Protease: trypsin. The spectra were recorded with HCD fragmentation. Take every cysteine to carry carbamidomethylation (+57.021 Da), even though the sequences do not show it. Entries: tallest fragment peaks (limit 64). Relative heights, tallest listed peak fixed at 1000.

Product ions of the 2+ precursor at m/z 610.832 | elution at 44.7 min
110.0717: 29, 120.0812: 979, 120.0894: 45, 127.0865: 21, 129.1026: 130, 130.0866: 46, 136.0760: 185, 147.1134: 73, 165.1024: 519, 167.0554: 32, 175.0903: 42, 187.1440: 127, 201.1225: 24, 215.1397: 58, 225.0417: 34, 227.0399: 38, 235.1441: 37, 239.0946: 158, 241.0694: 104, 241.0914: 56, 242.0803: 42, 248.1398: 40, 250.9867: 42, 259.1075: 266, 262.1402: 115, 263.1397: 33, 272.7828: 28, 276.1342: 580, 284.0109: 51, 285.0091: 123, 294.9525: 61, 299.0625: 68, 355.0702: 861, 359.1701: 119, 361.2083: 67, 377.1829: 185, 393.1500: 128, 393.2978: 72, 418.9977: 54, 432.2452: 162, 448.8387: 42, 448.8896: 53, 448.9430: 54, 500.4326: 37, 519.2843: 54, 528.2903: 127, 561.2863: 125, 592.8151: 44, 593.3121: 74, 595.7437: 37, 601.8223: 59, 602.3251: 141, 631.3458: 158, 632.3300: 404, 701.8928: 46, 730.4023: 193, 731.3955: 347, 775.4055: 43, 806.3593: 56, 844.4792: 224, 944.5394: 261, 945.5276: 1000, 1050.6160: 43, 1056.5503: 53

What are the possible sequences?
FQTLVAQ(deam)AVDK
Probability: 99%

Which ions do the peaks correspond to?
120.0812 is F immonium; 129.1026 is y_1-18; 130.0866 is y_1-17; 147.1134 is y_1; 187.1440 is int. TL-28; 215.1397 is int. TL; 248.1398 is a_2; 259.1075 is b_2-17; 262.1402 is y_2; 276.1342 is b_2; 359.1701 is b_3-18; 361.2083 is y_3; 377.1829 is b_3; 432.2452 is y_4; 528.2903 is y_10-18(2+); 561.2863 is y_5; 601.8223 is parent-18(2+); 632.3300 is y_6; 731.3955 is y_7; 844.4792 is y_8; 945.5276 is y_9

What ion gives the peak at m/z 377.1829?
m/z 377.1829 is identified as b_3, representing the first 3 residues (FQT), charge 1+.

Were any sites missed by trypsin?
No missed sites.

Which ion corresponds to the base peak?
mz=945.5276; ion=y_9; description=the last 9 residues (TLVAQAVDK), charge 1+